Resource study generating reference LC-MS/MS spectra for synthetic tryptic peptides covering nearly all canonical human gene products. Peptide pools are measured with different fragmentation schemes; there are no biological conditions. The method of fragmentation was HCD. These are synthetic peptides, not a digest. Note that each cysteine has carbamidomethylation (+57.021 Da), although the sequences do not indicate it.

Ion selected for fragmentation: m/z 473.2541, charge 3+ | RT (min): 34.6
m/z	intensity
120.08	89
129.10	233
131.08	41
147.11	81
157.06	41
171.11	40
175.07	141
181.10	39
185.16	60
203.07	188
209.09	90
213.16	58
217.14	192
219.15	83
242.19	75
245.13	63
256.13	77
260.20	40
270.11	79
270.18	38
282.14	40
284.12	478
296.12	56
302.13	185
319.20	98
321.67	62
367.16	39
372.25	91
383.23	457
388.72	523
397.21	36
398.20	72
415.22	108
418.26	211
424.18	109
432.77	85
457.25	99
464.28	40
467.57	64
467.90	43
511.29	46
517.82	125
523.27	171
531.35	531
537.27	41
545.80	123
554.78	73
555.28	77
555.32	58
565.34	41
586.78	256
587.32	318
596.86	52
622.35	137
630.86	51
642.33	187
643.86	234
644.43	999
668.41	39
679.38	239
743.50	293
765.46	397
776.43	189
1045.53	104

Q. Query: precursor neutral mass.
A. Multiplying (m/z − 1.00728) by 3 gives a neutral mass of 1416.740 Da.

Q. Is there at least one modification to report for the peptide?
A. No reportable modification.

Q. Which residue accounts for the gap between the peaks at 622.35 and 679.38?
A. Between the peaks lies a gap of 57.03, matching glycine (G), for which the residue mass is 57.02.

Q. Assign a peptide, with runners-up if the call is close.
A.
1. MLKPGDPGGSAFLK: confident, 99%

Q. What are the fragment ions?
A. 388.72 [y8^2] | 587.32 [y12^2] | 679.38 [y7] | 643.86 [y13^2] | 129.10 [y1-H2O] | 217.14 [a2] | 776.43 [y8] | 642.33 [b6] | 523.27 [y11^2] | 622.35 [y6] | 424.18 [int PGDPG] | 1045.53 [y11] | 120.08 [F immonium] | 147.11 [y1] | 270.11 [int PGD] | 242.19 [y2-H2O] | 398.20 [int KPGD] | 245.13 [b2] | 321.67 [b6^2] | 565.34 [y5] | 260.20 [y2] | 367.16 [int PGDP]

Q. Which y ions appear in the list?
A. y1, y2, y5, y6, y7, y8, y11, y12 and y13.

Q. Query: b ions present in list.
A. b2 and b6.

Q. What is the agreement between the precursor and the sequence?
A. Compared with the calculated m/z (473.2551), the error amounts to -2.1 ppm.

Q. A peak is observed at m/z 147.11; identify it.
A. m/z 147.11 is due to y1, that is, the last residue (K), charge 1+.